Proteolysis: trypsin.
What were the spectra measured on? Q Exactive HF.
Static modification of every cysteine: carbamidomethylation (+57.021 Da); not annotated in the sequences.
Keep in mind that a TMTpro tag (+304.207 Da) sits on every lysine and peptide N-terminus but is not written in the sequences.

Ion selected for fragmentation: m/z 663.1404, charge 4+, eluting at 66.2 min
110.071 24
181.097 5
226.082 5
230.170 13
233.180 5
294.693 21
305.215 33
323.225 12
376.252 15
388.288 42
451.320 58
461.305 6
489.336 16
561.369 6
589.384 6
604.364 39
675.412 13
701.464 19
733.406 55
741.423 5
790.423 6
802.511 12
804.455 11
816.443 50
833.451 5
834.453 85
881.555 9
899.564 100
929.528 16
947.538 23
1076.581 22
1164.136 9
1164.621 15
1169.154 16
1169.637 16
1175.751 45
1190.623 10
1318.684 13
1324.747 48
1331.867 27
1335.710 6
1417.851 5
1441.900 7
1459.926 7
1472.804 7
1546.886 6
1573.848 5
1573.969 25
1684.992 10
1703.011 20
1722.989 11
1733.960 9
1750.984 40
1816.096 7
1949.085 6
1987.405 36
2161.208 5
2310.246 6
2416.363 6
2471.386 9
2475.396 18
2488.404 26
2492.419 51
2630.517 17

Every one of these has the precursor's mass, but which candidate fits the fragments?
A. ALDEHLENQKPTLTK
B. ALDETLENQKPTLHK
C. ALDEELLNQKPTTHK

ALDETLENQKPTLHK, choice B. For the b and y ions, the match counts are 6 for A, 22 for B and 7 for C.

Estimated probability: 0.99
Fragment assignments: {"451.320": "y1", "294.693": "y2++", "701.464": "y3", "802.511": "y4", "899.564": "y5", "1331.867": "y6", "1459.926": "y7", "1573.969": "y8", "1703.011": "y9", "1816.096": "y10", "2161.208": "y13", "376.252": "b1", "489.336": "b2", "604.364": "b3", "733.406": "b4", "834.453": "b5", "947.538": "b6", "1076.581": "b7", "1190.623": "b8", "1318.684": "b9", "1750.984": "b10", "1949.085": "b12", "881.555": "y5-H2O", "1684.992": "y9-H2O", "816.443": "b5-H2O", "929.528": "b6-H2O", "1733.960": "b10-NH3", "1722.989": "a10", "561.369": "int QK", "675.412": "int NQK", "804.455": "int ENQK", "110.071": "Imm-H", "305.215": "intact tag"}